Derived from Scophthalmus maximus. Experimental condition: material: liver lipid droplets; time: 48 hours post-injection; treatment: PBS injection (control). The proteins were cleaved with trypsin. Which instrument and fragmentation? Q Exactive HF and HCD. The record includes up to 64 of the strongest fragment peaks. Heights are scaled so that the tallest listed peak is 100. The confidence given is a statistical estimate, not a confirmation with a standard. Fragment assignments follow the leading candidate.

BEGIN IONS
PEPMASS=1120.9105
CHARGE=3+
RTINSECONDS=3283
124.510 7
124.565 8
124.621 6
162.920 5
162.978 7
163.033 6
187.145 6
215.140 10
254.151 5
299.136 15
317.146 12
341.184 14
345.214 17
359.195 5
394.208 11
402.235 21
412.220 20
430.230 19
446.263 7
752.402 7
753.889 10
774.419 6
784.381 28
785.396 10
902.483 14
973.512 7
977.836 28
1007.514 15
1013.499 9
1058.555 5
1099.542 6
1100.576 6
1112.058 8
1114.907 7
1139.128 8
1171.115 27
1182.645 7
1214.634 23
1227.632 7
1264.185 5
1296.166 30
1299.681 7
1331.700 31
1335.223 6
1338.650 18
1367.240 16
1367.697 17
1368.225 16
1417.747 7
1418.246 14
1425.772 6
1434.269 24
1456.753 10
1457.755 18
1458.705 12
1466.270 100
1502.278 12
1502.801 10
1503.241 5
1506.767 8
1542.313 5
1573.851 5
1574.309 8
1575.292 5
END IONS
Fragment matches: y3 345.214, y4 446.263, y12 1338.650, y14 1506.767, y14^2+ 753.889, y18^2+ 973.512, y20^2+ 1058.555, y22^2+ 1171.115, y23^2+ 1214.634, y24^2+ 1296.166, y25^2+ 1331.700, y27^2+ 1417.747, y28^2+ 1466.270, b2 215.140, b4 359.195, b5 430.230, y9-H2O 1007.514, y25-CH4SO^2+ 1299.681, y28-NH3^2+ 1457.755, b3-H2O 254.151, b4-H2O 341.184, b5-H2O 412.220, b9-H2O 752.402, b12-H2O 1099.542, a2 187.145, a5 402.235, precursor-H2O^3+ 1114.907, internal-TGSA 317.146, y27^2+ 13C 1418.246
Leading candidate: LTGSAPTAAYSPQGLRPSVPAESPTM[Oxidation]IFATPTK
Conf.: 0.90
Modifications: oxidation on M26 | Calculated mass: 3359.7071 Da | Share of listed intensity explained: 57% | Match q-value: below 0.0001 | Order not fixed by the main ion series: L1-T2, G3-S4, T7-A8, P12-Q13, G14-L15, R16-V19, P20-A21, E22-A29, P31-K33